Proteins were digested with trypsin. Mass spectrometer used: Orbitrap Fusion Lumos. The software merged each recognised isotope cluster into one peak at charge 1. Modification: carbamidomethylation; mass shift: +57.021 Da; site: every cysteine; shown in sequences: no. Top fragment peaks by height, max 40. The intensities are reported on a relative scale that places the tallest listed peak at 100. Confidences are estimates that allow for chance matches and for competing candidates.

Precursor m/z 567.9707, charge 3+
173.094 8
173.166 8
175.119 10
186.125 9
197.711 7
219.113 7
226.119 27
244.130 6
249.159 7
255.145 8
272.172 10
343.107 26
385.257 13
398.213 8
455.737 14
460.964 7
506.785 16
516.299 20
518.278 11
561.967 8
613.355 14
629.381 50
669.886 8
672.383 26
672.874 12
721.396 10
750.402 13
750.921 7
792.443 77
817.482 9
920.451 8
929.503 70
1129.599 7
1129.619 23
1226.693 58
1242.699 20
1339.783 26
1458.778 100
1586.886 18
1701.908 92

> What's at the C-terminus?
Arginine [R].

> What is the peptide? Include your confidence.
DKDTLSIHYLMLPR, very high

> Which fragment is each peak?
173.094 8 unknown
173.166 8 unknown
175.119 10 y1+
186.125 9 unknown
197.711 7 unknown
219.113 7 unknown
226.119 27 b2-H2O+
244.130 6 b2+
249.159 7 unknown
255.145 8 y2-NH3+
272.172 10 y2+
343.107 26 unknown
385.257 13 y3+
398.213 8 unknown
455.737 14 b8++
460.964 7 unknown
506.785 16 unknown
516.299 20 y4+
518.278 11 unknown
561.967 8 precursor-H2O+++
613.355 14 unknown
629.381 50 y5+
669.886 8 unknown
672.383 26 y11++
672.874 12 unknown
721.396 10 unknown
750.402 13 unknown
750.921 7 unknown
792.443 77 y6+
817.482 9 unknown
920.451 8 unknown
929.503 70 y7+
1129.599 7 unknown
1129.619 23 y9+
1226.693 58 unknown
1242.699 20 y10+
1339.783 26 unknown
1458.778 100 y12+
1586.886 18 y13+
1701.908 92 precursor+

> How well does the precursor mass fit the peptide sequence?
Referenced to the computed m/z of 567.9713, the error is -1.0 ppm.

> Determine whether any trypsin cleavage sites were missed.
After K2; 1 in total.

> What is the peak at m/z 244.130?
At m/z 244.130: b2+, corresponding to the first 2 residues (DK), charge 1+.

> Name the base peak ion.
m/z 1458.778 is due to y12+, that is, the last 12 residues (DTLSIHYLMLPR), charge 1+.